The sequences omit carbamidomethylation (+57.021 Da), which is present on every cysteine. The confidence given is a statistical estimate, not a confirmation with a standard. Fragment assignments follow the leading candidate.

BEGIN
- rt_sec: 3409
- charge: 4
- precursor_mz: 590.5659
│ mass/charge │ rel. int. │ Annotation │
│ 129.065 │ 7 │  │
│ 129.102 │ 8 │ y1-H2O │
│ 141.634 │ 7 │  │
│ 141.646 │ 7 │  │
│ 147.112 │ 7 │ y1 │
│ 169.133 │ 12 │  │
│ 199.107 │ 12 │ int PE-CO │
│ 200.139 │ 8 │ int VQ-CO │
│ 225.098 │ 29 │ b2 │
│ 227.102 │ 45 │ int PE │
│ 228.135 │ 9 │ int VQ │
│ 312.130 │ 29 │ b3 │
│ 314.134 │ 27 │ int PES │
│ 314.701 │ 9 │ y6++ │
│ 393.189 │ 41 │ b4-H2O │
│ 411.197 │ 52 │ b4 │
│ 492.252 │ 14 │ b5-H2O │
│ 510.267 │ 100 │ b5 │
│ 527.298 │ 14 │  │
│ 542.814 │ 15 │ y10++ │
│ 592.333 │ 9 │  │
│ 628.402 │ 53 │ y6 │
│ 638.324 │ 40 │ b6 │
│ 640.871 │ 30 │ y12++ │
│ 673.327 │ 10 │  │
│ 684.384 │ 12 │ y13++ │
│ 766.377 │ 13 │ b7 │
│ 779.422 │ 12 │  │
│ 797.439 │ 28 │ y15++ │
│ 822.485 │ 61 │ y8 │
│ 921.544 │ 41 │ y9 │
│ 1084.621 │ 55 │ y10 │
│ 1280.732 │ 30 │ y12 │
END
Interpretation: SHSVVQQPESPVYVGHPVSVVK (almost certain, 99%)
Mods: none; Molecular formula: C106H167N29O32; Theoretical neutral mass: 2358.2332 Da; Cleavages seen: 13 of 21; Protein: Transcription factor E2F7 (E2F7, Q96AV8); Protein positions: 831-852

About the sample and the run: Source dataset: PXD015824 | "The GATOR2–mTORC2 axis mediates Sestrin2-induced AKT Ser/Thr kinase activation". Sample source (organism): Homo sapiens. Sample details: strain: HepG2; material: cell lysate; extract: anti-Flag pull-down; time: 24 h after adenovirus. The digesting enzyme was trypsin. Acquired on Orbitrap Fusion with HCD.